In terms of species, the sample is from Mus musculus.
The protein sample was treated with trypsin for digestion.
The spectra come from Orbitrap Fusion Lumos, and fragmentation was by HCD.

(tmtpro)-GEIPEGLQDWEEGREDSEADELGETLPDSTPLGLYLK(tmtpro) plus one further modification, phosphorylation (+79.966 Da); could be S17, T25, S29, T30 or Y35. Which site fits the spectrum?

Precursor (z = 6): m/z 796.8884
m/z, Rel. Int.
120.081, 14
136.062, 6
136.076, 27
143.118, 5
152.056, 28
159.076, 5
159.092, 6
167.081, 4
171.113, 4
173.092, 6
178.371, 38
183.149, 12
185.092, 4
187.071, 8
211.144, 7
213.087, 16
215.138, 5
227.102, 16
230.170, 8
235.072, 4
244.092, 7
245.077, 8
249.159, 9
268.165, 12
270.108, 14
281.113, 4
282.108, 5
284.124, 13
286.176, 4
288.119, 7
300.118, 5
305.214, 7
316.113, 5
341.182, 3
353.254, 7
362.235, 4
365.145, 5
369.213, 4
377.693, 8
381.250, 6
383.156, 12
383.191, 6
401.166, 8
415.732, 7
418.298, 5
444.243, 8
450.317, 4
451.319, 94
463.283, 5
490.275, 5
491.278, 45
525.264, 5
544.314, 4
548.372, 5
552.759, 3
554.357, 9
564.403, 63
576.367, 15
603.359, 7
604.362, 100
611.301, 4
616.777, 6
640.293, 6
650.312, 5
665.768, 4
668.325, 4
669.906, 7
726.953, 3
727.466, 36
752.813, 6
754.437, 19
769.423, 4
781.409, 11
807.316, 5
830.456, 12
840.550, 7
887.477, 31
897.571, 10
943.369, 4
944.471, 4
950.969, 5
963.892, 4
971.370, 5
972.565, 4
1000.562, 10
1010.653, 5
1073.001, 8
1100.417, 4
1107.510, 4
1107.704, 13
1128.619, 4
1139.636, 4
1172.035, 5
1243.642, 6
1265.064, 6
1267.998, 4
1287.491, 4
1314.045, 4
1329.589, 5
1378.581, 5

With the modification on S17 there is a fit to b20++ at 1314.045 and b21++ at 1378.581; with it on T25 there is not. The modification must be on S17, not on S29, to fit y11++ at 754.437, b20++ at 1314.045 and b21++ at 1378.581. The modification must be on S17, not on T30, to fit y11++ at 754.437, b20++ at 1314.045 and b21++ at 1378.581. The answer is S17, corresponding to (tmtpro)-GEIPEGLQDWEEGREDS(ph)EADELGETLPDSTPLGLYLK(tmtpro).

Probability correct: 99%
Fragment assignments:
604.362: b3
451.319: y1
564.403: y2
491.278: b2
727.466: y3
887.477: b6
136.076: Imm-Y
754.437: y11++
213.087: int(PD)
227.102: int(PE)
576.367: a3
270.108: int(GET-H2O)
1107.704: y7
284.124: int(PEG)
268.165: int(PLG)
830.456: b5
183.149: int(IP-CO)
897.571: y5
1000.562: b7
554.357: y7++
245.077: int(ED)
1073.001: b16++
401.166: int(PDST)
187.071: int(EG)
840.550: y4
288.119: int(GET)
211.144: int(IP)
244.092: int(QD)
305.214: cleaved tag
1243.642: b9
381.250: int(PLGL)
159.092: Imm-W
640.293: int(PEGLQD)
1265.064: b20-H3PO4++
463.283: a2
300.118: int(PDS)
1172.035: b18-H3PO4++
159.076: int(EG-CO)
1329.589: b21-H3PO4++
215.138: int(TL)
525.264: int(PEGLQ)
950.969: b14++
143.118: int(GL-CO)
316.113: int(EEG)
1010.653: y6
282.108: int(PDS-H2O)
1378.581: b21++
544.314: int(PLGLY)
171.113: int(GL)
611.301: int(PDSTPL)
185.092: int(PD-CO)
369.213: int(TPLG)
1107.510: b17-H3PO4++
362.235: b1
972.565: a7
1314.045: b20++
1128.619: b8